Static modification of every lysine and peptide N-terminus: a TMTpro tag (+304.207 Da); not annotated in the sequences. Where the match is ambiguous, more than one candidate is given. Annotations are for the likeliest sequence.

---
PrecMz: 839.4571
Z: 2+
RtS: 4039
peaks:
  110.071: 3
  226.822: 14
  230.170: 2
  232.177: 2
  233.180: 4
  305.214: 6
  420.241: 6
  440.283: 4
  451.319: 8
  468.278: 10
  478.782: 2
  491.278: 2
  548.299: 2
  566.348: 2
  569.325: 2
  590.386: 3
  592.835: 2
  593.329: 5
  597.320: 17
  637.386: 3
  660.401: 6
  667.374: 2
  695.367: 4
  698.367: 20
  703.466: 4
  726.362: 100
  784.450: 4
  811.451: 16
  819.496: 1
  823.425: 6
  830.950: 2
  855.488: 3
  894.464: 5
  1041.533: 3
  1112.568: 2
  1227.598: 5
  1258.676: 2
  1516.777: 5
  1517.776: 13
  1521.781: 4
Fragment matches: 451.319 = y1, 566.348 = y2, 637.386 = y3, 784.450 = y4, 855.488 = y5, 1258.676 = y9, 420.241 = b1, 491.278 = b2, 548.299 = b3, 695.367 = b4, 823.425 = b5, 894.464 = b6, 1041.533 = b7, 1112.568 = b8, 1227.598 = b9, 667.374 = a4, 830.950 = parent-NH3++, 305.214 = tag ion
Putative peptide: DAGFQAFADK - very high, 99%
Modifications: only the fixed ones
Chemical formula: C64[13C]14H118N14[15N]4O22
Monoisotopic mass: 1676.9019 Da
Matched intensity: 22%
Backbone bonds with an ion: 9 of 9
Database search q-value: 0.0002
Precursor neutral mass: 1676.900 Da

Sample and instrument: The proteins had been digested by trypsin. Instrument = Orbitrap Fusion Lumos.